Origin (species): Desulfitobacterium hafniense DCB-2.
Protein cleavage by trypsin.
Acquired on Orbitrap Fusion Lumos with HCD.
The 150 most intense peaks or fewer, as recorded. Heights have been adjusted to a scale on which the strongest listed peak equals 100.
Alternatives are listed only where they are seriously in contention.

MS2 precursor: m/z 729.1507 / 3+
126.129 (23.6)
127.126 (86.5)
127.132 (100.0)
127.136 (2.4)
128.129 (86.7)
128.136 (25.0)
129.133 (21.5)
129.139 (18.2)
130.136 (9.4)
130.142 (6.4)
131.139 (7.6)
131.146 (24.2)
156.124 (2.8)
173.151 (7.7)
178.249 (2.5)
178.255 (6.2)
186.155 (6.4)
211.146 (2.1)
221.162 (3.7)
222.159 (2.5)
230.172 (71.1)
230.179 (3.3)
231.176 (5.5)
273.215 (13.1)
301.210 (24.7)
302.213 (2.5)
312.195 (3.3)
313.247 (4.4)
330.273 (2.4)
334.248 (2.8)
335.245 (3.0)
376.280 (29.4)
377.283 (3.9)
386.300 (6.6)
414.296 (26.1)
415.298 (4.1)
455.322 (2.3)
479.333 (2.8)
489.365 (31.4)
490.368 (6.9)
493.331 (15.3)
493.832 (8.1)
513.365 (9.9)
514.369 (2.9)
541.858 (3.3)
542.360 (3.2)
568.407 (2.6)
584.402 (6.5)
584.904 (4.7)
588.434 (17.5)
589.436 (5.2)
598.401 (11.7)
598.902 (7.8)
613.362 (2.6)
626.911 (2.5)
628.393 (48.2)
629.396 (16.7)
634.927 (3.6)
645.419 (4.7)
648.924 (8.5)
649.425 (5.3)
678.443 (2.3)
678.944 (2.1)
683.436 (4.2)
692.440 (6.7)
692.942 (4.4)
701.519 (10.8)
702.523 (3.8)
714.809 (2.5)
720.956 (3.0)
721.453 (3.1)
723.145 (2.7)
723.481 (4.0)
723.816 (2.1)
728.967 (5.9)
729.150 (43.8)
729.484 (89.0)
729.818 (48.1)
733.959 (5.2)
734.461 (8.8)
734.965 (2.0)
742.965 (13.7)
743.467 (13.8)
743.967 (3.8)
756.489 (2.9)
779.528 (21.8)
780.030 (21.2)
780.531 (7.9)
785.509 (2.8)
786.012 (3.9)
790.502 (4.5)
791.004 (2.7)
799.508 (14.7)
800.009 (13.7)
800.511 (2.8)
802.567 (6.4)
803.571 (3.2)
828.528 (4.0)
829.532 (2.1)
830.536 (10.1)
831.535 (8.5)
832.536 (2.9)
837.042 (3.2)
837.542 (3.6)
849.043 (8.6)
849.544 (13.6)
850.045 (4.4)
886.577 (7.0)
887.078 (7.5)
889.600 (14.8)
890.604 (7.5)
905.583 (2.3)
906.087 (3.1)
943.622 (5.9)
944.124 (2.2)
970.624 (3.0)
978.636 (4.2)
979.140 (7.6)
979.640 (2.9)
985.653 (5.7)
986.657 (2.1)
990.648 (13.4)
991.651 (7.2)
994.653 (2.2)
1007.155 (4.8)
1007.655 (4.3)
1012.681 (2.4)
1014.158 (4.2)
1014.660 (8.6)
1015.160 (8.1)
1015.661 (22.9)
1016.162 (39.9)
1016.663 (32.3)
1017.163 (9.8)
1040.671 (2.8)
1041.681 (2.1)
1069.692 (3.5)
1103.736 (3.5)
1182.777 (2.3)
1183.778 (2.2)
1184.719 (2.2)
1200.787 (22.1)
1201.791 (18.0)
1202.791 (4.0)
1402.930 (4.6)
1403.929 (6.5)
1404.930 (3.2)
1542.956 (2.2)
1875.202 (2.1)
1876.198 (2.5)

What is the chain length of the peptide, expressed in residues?
A total of 14 residues.

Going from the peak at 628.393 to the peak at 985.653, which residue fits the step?
The match is lysine (K) with a TMT 6/10/11-plex tag: gap 357.260, residue mass 357.258.

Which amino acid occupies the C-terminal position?
It is lysine (K).

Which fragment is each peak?
y1+ +K(tmt): 376.28
y2+ +L: 489.37
y3+ +V: 588.43
y4+ +L: 701.52
y5+ +T: 802.57
y6+ +S: 889.60
y7+ +T: 990.65
y8+ +L: 1103.74
y9+ +P: 1200.79
y10++ +K(tmt): 779.53
y11++ +D: 837.04
y12++ +V: 886.58
b1+ +(tmt)-A: 301.21
b2+ +I: 414.30
b3+ +V: 513.37
b4+ +D: 628.39
b5+ +K(tmt): 985.65
b5++: 493.33
b6++ +P: 541.86
b7++ +L: 598.40
b8++ +T: 648.92
b9++ +S: 692.44
b10++ +T: 742.97
b11++ +L: 799.51
b12++ +V: 849.04
b13++ +L: 905.58
y9-H2O+: 1182.78
y11-NH3++: 828.53
b9-H2O++: 683.44
b10-H2O++: 733.96
b11-H2O++: 790.50
a1+: 273.22
a2+: 386.30
parent-H2O+++: 723.15
parent-NH3+++: 723.48
parent+++: 729.15
int(PL): 211.15
int(PLT): 312.20
int(K(tmt)P): 455.32
int(K(tmt)PL): 568.41
int(PLTSTL): 613.36
intact tag: 230.17
reporter ion: 126.13
reporter ion: 127.13
reporter ion: 127.13
reporter ion: 127.14
reporter ion: 128.13
reporter ion: 128.14
reporter ion: 129.13
reporter ion: 129.14
reporter ion: 130.14
reporter ion: 130.14
reporter ion: 131.14
reporter ion: 131.15
intact tag M+1: 231.18
b1+ M+1: 302.21
y1+ M+1: 377.28
b2+ M+1: 415.30
y2+ M+1: 490.37
b5++ M+1: 493.83
b3+ M+1: 514.37
b6++ M+1: 542.36
y3+ M+1: 589.44
b7++ M+1: 598.90
b4+ M+1: 629.40
b8++ M+1: 649.43
b9++ M+1: 692.94
y4+ M+1: 702.52
parent-NH3+++ M+1: 723.82
parent+++ M+1: 729.48
parent+++ M+2: 729.82
b10-H2O++ M+1: 734.46
b10-H2O++ M+2: 734.97
b10++ M+1: 743.47
b10++ M+2: 743.97
y10++ M+1: 780.03
y10++ M+2: 780.53
b11-H2O++ M+1: 791.00
b11++ M+1: 800.01
b11++ M+2: 800.51
y5+ M+1: 803.57
y11++ M+1: 837.54
b12++ M+1: 849.54
b12++ M+2: 850.05
y12++ M+1: 887.08
y6+ M+1: 890.60
b13++ M+1: 906.09
b5+ M+1: 986.66
y7+ M+1: 991.65
y9-H2O+ M+1: 1183.78
y9+ M+1: 1201.79
y9+ M+2: 1202.79

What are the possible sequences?
(tmt)-AIVDK(tmt)PLTSTLVLK(tmt)
Estimated confidence: confident

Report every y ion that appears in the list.
y1, y2, y3, y4, y5, y6, y7, y8, y9, y10, y11 and y12.

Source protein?
DUF1659 domain-containing protein (Dhaf_0326, B8G0X4), residues 2 to 15.

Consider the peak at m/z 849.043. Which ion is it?
m/z 849.043 is identified as b12++, representing the first 12 residues (AIVDKPLTSTLV), charge 2+.

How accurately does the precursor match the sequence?
Calculation gives m/z 729.1428, hence an error of +10.8 ppm.